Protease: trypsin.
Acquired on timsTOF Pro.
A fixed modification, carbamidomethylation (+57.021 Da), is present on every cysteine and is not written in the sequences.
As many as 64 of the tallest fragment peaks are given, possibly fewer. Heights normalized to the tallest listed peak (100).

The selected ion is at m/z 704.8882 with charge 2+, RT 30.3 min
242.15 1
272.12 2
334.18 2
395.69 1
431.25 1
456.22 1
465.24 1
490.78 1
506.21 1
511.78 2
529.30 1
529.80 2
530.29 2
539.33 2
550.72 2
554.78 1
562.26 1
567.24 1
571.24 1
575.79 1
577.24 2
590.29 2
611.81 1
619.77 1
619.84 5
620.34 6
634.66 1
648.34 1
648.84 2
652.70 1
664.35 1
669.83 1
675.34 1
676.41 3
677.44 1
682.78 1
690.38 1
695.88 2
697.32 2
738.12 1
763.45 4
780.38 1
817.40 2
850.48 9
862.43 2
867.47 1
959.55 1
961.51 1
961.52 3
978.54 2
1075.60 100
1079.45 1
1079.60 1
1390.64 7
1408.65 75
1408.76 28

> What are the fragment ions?
334.18 b3
529.30 y10-H2O^2
529.80 y10-NH3^2
619.84 y11^2
620.34 y11^2 M+1
648.34 y12^2
648.84 y12^2 M+1
695.88 parent-H2O^2
763.45 y7
850.48 y8
961.52 y9-NH3
978.54 y9
1075.60 y10
1408.76 parent

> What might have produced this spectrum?
LGYPQSSTTTLLK (prob. 99%)